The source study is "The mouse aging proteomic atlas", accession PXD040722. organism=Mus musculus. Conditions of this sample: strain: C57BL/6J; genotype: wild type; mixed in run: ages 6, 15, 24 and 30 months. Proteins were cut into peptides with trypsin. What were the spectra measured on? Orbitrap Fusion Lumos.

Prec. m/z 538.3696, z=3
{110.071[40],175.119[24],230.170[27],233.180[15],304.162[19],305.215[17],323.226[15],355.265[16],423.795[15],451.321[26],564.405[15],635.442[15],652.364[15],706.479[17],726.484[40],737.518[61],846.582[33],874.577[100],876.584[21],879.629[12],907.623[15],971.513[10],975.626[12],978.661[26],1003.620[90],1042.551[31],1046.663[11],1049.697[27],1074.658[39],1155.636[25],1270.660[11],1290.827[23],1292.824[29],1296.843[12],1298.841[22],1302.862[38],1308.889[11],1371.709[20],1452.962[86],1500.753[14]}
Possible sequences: {"(tmtpro)-K(tmtpro)GLAALK(tmtpro)": "99%"}
PTMs: a TMTpro tag on the N-terminus, a TMTpro tag on K1 and a TMTpro tag on K7 | Molecular formula: C56[13C]21H136N12[15N]6O17 | Intensity explained: 23% | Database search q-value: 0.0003 | Protein match: Trifunctional purine biosynthetic protein adenosine-3 (Gart, Q64737) | Residues: 405-411 | Species: Mus musculus
Marked peaks: {"305.215": "intact tag", "451.321": "y1", "564.405": "y2", "635.442": "y3", "706.479": "y4", "737.518": "b1", "876.584": "y6", "879.629": "a3", "907.623": "b3", "978.661": "b4", "1049.697": "b5"}